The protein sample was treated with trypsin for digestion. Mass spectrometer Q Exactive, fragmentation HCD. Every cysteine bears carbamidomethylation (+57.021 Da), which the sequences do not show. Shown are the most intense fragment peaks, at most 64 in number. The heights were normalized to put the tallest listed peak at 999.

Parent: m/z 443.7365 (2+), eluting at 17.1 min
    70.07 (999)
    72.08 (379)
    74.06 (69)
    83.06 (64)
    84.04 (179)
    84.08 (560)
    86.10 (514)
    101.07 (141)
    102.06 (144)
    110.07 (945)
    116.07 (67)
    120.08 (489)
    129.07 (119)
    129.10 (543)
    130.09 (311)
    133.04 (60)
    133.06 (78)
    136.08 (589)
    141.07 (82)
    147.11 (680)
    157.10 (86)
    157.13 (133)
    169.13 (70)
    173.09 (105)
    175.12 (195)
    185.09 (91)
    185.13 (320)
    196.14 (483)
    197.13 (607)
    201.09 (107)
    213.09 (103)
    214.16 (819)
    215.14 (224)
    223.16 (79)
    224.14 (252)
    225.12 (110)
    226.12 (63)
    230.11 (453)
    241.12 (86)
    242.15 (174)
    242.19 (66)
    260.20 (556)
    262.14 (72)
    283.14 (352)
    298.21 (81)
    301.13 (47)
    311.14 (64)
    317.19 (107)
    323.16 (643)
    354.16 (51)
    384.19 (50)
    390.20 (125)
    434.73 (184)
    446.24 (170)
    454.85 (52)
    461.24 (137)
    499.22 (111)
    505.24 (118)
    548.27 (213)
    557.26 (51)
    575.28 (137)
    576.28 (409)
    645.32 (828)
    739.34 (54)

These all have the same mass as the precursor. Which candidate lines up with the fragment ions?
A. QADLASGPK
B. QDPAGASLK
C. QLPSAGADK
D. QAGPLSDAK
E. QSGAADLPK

Option C. Tally of matched b and y ions: 1 for A, 2 for B, 8 for C, 1 for D and 1 for E.

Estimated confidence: very high, 99%
Peak assignments: y1 147.11, y2 262.14, y4 390.20, y5 461.24, y6 548.27, y7 645.32, y7^2 323.16, b2 242.15, y1-H2O 129.10, y1-NH3 130.09, b2-H2O 224.14, b2-NH3 225.12, a1 101.07, a2 214.16, prec-H2O^2 434.73, int. PSAGA 384.19, int. PSAGAD 499.22, imm. P 70.07, imm. Q-NH3 84.04, imm. K-NH3 84.08, imm. L/I 86.10